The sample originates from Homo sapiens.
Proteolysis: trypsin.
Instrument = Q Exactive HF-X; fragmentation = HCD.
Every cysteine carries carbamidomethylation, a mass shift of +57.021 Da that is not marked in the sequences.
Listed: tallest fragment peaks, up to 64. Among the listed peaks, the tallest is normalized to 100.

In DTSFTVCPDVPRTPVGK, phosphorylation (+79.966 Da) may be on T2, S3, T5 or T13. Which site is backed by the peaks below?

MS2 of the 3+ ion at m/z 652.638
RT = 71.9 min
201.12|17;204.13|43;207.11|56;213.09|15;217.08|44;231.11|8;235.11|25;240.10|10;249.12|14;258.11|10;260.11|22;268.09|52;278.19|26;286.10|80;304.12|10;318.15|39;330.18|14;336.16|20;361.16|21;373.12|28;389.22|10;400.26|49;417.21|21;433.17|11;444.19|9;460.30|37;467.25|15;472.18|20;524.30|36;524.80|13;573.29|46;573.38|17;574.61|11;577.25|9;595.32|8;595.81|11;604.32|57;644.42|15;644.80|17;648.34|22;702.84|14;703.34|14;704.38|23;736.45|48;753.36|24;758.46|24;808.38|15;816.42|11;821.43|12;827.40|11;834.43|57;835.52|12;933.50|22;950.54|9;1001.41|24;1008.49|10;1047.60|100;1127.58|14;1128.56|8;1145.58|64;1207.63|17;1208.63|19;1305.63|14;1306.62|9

DTSFTVCPDVPRT(ph)PVGK, modified at T13. y_10 2+ at 573.29, y_7 at 834.43 and y_10 at 1145.58 can be matched with the modification on T13, but not with it on T5. Localization to T13 is in line with y_10 2+ at 573.29, y_7 at 834.43 and y_10 at 1145.58; localization to S3 is not. Supporting ion data: y_10 2+ at 573.29, y_7 at 834.43 and y_10 at 1145.58. Fit: T13, not T2.

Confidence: 99%
Peak identities: y_2 (204.13), y_4 (400.26), y_7 (834.43), y_8 (933.50), y_8 2+ (467.25), y_10 (1145.58), y_10 2+ (573.29), y_12 2+ (702.84), y_13 2+ (753.36), b_2 (217.08), b_3 (304.12), y_7-H3PO4 (736.45), y_7-H2O (816.42), y_8-H3PO4 (835.52), y_9-H3PO4 (950.54), y_10-H3PO4 (1047.60), y_10-NH3 (1128.56), y_10-H3PO4 2+ (524.30), y_11-H3PO4 (1207.63), y_11-H3PO4 2+ (604.32), y_11-NH3 2+ (644.80), y_13-H3PO4 2+ (704.38), y_15-H3PO4 2+ (821.43), b_3-H2O (286.10), b_4-H2O (433.17), int(TV) (201.12), int(SF-CO) (207.11), int(PD) (213.09), int(FT-H2O) (231.11), int(SF) (235.11), int(FT) (249.12), int(VC) (260.11), int(TSF-H2O) (318.15), int(TSF) (336.16), int(TVC) (361.16), int(CPD) (373.12), int(VCPD) (472.18), y_12 2+ 13C (703.34), y_11-H3PO4 13C (1208.63)